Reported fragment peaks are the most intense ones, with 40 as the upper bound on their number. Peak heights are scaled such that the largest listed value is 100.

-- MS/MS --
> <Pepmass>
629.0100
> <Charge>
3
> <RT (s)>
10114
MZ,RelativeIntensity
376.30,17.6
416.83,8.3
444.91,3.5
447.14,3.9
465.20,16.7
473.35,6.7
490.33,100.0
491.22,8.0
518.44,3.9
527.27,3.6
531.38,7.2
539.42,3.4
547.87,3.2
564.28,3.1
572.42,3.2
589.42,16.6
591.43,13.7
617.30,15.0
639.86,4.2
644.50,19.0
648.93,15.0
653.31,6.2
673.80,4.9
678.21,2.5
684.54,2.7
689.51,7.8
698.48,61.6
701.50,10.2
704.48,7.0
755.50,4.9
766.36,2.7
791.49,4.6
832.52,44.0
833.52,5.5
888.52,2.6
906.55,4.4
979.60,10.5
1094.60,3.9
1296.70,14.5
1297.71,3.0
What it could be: {"[+229.1629]-TSLIGMFDSDVNK[+229.1629]": 0.99}
Precursor mass error: +0.7 ppm
Explained intensity: 87%
Bonds covered: 10 of 12
Source protein: Mismatch repair endonuclease PMS2 (PMS2, P54278)
Precursor neutral mass: 1884.008 Da
Order taken from the database: T1-L3
Matched peaks: y1 = 376.30, b6(2+) = 416.83, y6-H2O(2+) = 444.91, y2-NH3 = 473.35, y2 = 490.33, y2 M+1 = 491.22, y7-H2O(2+) = 518.44, y7(2+) = 527.27, b3 = 531.38, b8(2+) = 547.87, y3-NH3 = 572.42, y3 = 589.42, b9(2+) = 591.43, b10-H2O(2+) = 639.86, b4 = 644.50, b10(2+) = 648.93, b11-H2O(2+) = 689.51, b11(2+) = 698.48, b5 = 701.50, y4 = 704.48, b12(2+) = 755.50, y5 = 791.49, b6 = 832.52, b6 M+1 = 833.52, y6-H2O = 888.52, y6 = 906.55, b7 = 979.60, b8 = 1094.60, b10 = 1296.70, b10 M+1 = 1297.71

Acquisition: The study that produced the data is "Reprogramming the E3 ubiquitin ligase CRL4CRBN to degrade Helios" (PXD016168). Sample origin: Homo sapiens. Sample details: run type: fraction series; strain: Jurkat; material: cells; health: T-cell acute lymphoblastic leukemia cell line; time: 4 hours; tmt channels: vehicle (DMSO) x3, ALV1 1 µM, ALV2 1 µM; fraction: 23. Protease: trypsin. Spectra were acquired by CID fragmentation; the instrument was Orbitrap Fusion Lumos. Expect fragment mass errors of up to 0.5 m/z.